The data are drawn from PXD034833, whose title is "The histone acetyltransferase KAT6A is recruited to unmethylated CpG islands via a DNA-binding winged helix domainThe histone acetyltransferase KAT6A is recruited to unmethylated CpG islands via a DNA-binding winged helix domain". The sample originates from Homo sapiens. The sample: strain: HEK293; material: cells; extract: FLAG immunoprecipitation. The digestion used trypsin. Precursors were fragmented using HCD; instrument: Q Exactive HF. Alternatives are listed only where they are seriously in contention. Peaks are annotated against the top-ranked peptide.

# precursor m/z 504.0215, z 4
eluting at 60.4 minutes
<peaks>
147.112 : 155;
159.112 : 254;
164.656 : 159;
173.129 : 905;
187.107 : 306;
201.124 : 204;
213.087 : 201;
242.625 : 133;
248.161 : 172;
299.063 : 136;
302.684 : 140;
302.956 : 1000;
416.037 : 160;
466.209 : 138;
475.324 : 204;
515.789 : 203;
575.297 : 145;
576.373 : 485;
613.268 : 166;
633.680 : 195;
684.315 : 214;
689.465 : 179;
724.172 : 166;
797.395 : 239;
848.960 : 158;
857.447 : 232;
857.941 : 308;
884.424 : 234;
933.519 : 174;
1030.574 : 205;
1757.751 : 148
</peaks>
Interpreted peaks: 147.112: y1, 248.161: y2, 475.324: y4, 159.112: y4³⁺, 576.373: y5, 689.465: y6, 933.519: y8, 1030.574: y9, 515.789: y9²⁺, 857.447: y15²⁺, 187.107: b2
Peptide call: VSLDVNHFAPDELTVKTK - 0.99
PTMs: none | Bond coverage: 9 of 17 | Taxon: Homo sapiens | Precursor neutral mass: 2012.057 Da